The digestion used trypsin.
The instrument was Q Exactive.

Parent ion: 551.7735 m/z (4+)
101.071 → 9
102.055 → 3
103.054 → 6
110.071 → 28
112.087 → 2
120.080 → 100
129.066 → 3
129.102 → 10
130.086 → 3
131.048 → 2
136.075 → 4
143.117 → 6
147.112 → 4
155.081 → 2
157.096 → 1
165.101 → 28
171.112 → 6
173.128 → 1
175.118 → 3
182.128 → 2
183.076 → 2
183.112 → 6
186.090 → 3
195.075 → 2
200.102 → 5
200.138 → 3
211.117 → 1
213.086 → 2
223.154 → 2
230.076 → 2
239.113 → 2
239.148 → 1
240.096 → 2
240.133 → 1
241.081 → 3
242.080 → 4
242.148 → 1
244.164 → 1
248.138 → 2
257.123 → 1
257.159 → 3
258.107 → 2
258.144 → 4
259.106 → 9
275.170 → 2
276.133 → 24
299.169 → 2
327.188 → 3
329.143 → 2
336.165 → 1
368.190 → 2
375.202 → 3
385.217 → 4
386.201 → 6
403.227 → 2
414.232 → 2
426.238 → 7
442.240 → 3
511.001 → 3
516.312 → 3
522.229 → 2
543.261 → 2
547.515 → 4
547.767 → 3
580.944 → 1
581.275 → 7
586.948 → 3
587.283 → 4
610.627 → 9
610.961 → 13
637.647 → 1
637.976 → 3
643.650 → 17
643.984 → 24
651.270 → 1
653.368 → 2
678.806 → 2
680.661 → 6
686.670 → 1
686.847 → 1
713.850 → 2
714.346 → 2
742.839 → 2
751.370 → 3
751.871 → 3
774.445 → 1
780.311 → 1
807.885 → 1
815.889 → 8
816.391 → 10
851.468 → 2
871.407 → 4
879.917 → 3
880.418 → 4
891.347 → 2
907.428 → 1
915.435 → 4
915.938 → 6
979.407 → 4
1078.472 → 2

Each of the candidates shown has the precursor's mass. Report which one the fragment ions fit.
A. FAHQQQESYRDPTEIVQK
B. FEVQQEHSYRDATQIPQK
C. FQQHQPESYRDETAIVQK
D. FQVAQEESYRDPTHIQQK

Candidate D, FQVAQEESYRDPTHIQQK.

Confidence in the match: 99%
Fragment ions: 101.071 immonium Q, 102.055 immonium E, 110.071 immonium H, 112.087 immonium R-NH3, 120.080 immonium F, 129.102 y1-H2O, 130.086 y1-NH3, 136.075 immonium Y, 143.117 internal-VA-CO, 147.112 y1, 171.112 internal-VA, 200.102 internal-AQ, 211.117 internal-TH-CO, 213.086 internal-DP, 239.113 internal-TH, 240.096 internal-QE-H2O, 242.148 internal-IQ, 248.138 a2, 257.123 internal-QQ, 257.159 y2-H2O, 258.107 internal-QE, 258.144 y2-NH3, 259.106 b2-NH3, 275.170 y2, 276.133 b2, 299.169 internal-QVA, 327.188 y5 2+, 329.143 internal-AQE, 336.165 internal-PTH, 375.202 b3, 385.217 y3-H2O, 386.201 y3-NH3, 403.227 y3, 426.238 y7 2+, 516.312 y4, 522.229 internal-SYRD, 547.515 precursor-NH3 4+, 547.767 precursor-NH3 4+ 13C, 586.948 y14 3+, 587.283 y14 3+ 13C, 610.627 y15 3+, 610.961 y15 3+ 13C, 643.650 y16 3+, 643.984 y16 3+ 13C, 653.368 y5, 686.847 y11 2+, 751.370 y12 2+, 751.871 y12 2+ 13C, 815.889 y13 2+, 816.391 y13 2+ 13C, 851.468 y7, 871.407 y14-NH3 2+, 879.917 y14 2+, 880.418 y14 2+ 13C, 915.435 y15 2+, 915.938 y15 2+ 13C